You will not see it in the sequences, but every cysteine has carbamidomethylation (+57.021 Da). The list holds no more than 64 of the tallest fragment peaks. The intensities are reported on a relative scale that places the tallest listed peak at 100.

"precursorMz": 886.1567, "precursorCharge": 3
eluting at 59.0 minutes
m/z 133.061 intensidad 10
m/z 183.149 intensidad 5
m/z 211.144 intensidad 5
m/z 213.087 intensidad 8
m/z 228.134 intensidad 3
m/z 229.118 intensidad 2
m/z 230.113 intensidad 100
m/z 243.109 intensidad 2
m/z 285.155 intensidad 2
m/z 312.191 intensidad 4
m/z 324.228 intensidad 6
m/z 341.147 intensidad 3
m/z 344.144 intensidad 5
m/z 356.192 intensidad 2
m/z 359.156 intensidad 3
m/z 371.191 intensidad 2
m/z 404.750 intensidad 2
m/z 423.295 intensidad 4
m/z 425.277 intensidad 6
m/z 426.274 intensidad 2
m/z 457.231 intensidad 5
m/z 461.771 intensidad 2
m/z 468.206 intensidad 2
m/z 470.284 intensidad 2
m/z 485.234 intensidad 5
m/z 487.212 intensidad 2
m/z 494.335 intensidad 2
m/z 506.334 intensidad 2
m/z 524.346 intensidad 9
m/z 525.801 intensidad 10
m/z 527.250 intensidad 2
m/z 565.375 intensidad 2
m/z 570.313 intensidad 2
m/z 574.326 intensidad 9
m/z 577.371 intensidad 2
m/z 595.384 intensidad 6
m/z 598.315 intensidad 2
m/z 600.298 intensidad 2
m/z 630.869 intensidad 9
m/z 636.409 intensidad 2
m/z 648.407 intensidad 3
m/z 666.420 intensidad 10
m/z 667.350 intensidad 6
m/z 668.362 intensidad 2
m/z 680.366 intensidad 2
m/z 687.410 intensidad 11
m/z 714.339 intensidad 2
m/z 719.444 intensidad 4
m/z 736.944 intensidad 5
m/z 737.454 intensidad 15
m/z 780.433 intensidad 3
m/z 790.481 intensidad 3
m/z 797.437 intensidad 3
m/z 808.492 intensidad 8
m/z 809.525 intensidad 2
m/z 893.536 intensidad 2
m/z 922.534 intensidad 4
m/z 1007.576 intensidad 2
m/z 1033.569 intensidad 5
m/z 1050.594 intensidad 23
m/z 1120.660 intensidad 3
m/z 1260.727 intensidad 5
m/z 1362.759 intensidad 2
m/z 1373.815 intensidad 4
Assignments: y1 at 133.061, y2 at 230.113, y3 at 359.156, y5 at 487.212, y6 at 600.298, y7 at 714.339, b3 at 312.191, b4 at 425.277, b5 at 524.346, b6 at 595.384, b7 at 666.420, b8 at 737.454, b9 at 808.492, b10 at 922.534, b11 at 1050.594, b13 at 1260.727, b14 at 1373.815, y2-NH3 at 213.087, y3-H2O at 341.147, b5-H2O at 506.334, b6-H2O at 577.371, b7-H2O at 648.407, b8-H2O at 719.444, b9-H2O at 790.481, b11-NH3 at 1033.569, int PL-CO at 183.149, int PL at 211.144, int LN at 228.134, int VE at 229.118, int NQ at 243.109, int NLG at 285.155, int PLL at 324.228, int VED at 344.144, int NLGA at 356.192, int LGAE at 371.191, int PLLV at 423.295, int IVED at 457.231, int PLLVA at 494.335
Proposed sequence: TPLLVAAAANQPLIVEDLLNLGAEPN - 0.99
Chemical formula: C119H198N30O38
Backbone bonds with an ion: 17 of 25
Species: Homo sapiens
Neutral mass: 2655.448 Da

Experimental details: Taxon: Homo sapiens. For these spectra the fragmentation method was HCD.